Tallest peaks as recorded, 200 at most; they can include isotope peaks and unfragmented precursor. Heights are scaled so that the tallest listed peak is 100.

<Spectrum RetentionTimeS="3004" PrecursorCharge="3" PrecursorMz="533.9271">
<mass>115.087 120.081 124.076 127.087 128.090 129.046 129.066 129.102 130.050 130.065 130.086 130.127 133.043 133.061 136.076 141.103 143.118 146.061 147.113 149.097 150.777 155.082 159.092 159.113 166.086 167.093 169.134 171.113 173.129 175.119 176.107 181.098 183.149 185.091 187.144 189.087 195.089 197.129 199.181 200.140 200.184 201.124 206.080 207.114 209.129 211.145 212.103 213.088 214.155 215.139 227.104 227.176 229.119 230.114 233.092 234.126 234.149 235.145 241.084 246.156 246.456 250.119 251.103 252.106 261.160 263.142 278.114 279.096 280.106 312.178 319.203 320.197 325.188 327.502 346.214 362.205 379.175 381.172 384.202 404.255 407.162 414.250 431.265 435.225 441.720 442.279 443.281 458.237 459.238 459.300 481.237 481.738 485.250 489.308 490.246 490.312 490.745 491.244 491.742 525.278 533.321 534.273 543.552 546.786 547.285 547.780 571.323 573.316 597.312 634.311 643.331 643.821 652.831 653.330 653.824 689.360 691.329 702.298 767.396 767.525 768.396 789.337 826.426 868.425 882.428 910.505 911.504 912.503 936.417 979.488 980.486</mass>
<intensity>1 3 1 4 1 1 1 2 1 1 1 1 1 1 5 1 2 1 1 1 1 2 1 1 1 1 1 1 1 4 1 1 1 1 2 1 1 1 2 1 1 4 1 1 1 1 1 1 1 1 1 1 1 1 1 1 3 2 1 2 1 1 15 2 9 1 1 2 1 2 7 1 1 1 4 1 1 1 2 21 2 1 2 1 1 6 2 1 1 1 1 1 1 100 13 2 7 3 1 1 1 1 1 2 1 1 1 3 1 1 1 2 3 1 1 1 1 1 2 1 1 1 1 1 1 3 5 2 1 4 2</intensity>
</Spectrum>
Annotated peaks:
| m/z | ion |
|---|---|
| 175.119 | y1 |
| 442.279 | y4 |
| 573.316 | y5 |
| 767.396 | y7 |
| 384.202 | y7++ |
| 882.428 | y8 |
| 441.720 | y8++ |
| 979.488 | y9 |
| 490.246 | y9++ |
| 546.786 | y10++ |
| 597.312 | y11++ |
| 279.096 | b2 |
| 407.162 | b3 |
| 481.237 | y9-H2O++ |
| 652.831 | y12-NH3++ |
| 251.103 | a2 |
| 136.076 | immonium Y |
| 252.106 | a2 M+1 |
| 443.281 | y4 M+1 |
| 481.738 | y9-H2O++ M+1 |
| 490.745 | y9++ M+1 |
| 491.244 | y9++ M+2 |
| 491.742 | y9++ M+3 |
| 547.285 | y10++ M+1 |
| 653.330 | y12-NH3++ M+1 |
| 768.396 | y7 M+1 |
| 980.486 | y9 M+1 |
Candidate peptides: {"DYQTLPDGHMPAVR": 0.99}
Calculated mass: 1598.7511 Da | Intensity explained: 26% | Order taken from the database: D1-Y2, G8-H9, P11-V13

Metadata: The sample originates from Mus musculus. Proteolysis: trypsin. Fragmentation was carried out by HCD, with Q Exactive as the instrument.